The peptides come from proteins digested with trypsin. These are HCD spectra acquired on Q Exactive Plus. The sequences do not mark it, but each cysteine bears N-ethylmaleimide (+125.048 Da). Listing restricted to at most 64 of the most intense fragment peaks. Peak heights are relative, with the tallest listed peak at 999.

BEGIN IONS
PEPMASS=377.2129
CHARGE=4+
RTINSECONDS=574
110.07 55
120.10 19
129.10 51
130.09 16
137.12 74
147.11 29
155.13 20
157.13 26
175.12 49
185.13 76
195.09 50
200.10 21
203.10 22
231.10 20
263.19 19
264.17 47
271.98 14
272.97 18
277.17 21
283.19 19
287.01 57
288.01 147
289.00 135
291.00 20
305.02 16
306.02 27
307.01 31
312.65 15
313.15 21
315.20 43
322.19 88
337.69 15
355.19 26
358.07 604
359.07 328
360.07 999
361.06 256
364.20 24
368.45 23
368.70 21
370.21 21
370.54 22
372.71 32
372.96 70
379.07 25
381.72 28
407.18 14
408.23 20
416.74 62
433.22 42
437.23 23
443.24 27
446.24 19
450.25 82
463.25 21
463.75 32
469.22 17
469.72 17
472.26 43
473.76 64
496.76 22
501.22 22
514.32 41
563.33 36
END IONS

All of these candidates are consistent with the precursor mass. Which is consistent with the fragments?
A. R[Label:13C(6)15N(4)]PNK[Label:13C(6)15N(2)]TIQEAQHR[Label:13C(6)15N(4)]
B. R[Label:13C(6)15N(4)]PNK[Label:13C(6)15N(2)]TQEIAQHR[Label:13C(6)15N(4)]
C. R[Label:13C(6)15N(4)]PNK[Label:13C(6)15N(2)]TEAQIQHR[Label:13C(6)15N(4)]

C, sequence R[Label:13C(6)15N(4)]PNK[Label:13C(6)15N(2)]TEAQIQHR[Label:13C(6)15N(4)].

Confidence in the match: confident, 99%
Peak labels:
185.13	y1
322.19	y2
450.25	y3
563.33	y4
381.72	y6++
446.24	y7++
496.76	y8++
264.17	b2
514.32	b4
372.71	b6++
408.23	b7++
472.26	b8++
433.22	y3-NH3
337.69	y5-NH3++
437.23	y7-H2O++
364.20	b6-NH3++
463.25	b8-H2O++
463.75	b8-NH3++
372.96	precursor-NH3++++
110.07	H immonium